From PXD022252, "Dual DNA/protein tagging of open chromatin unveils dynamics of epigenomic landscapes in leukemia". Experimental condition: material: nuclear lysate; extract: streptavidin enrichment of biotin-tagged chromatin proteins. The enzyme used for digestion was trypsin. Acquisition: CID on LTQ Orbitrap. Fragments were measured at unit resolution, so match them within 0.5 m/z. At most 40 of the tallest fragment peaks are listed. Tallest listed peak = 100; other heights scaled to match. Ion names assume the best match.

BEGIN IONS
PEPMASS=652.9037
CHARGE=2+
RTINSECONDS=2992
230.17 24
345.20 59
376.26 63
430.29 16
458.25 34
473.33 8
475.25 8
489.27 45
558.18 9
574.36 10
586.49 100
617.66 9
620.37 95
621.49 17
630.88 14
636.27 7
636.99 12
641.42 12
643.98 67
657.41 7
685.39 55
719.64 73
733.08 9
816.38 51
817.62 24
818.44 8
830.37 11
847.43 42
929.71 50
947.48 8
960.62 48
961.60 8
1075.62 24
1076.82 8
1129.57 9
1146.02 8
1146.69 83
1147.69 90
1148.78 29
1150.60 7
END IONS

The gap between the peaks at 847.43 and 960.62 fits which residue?
Difference 113.19, in line with leucine or isoleucine (L/I) (residue mass 113.08).

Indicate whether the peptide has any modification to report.
Yes, list a TMT 6/10/11-plex tag on the N-terminus and a TMT 6/10/11-plex tag on K7.

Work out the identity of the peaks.
376.26 (y1 +K[+229.1629]), 489.27 (y2 +L), 620.37 (y3 +M), 719.64 (y4 +V), 847.43 (y5 +Q), 960.62 (y6 +I), 345.20 (b1 +[+229.1629]-D), 458.25 (b2 +I), 586.49 (b3 +Q), 685.39 (b4 +V), 816.38 (b5 +M), 430.29 (a2), 558.18 (a3), 657.41 (a4), 643.98 (prec-H2O^2), 621.49 (y3 isotope), 961.60 (y6 isotope)

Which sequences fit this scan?
[+229.1629]-DIQVMLK[+229.1629], strong

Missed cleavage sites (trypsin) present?
No missed sites.

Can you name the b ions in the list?
b1, b2, b3, b4 and b5.

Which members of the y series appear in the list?
y1, y2, y3, y4, y5 and y6.

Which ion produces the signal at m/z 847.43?
m/z 847.43 is labelled y5, which refers to the last 5 residues (QVMLK), charge 1+.